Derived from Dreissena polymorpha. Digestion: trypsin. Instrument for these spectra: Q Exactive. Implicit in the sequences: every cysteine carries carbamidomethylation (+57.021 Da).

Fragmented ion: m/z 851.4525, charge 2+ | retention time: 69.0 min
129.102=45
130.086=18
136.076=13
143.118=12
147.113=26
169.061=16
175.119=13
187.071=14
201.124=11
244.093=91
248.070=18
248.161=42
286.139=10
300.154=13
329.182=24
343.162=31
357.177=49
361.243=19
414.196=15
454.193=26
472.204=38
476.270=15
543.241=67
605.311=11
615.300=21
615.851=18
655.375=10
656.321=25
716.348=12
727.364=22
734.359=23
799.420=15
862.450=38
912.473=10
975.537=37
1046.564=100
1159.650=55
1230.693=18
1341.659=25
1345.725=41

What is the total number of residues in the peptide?
It contains 16 residues.

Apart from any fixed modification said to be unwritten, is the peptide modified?
Yes, list acetylation on the N-terminus.

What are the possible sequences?
[+42.0106]-SGGIDALALKEEDITK, 99%

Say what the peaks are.
y1-H2O (129.102), y1-NH3 (130.086), y1 (147.113), b2-H2O (169.061), b2 (187.071), b3 (244.093), y2 (248.161), int(GID) (286.139), int(IDA) (300.154), a4 (329.182), int(GGID) (343.162), b4 (357.177), y3 (361.243), b5-H2O (454.193), b5 (472.204), y4 (476.270), b6 (543.241), y5 (605.311), y11^2+ (615.851), b7 (656.321), y6-H2O (716.348), b8 (727.364), y6 (734.359), y7 (862.450), y8 (975.537), y9 (1046.564), y10 (1159.650), y11 (1230.693), b13 (1341.659), y12 (1345.725)

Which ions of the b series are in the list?
b2, b3, b4, b5, b6, b7, b8 and b13.

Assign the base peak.
The ion y9 gives the peak at m/z 1046.564; it corresponds to the last 9 residues (ALKEEDITK), charge 1+.

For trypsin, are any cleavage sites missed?
The enzyme failed to cut after K10, giving a count of 1.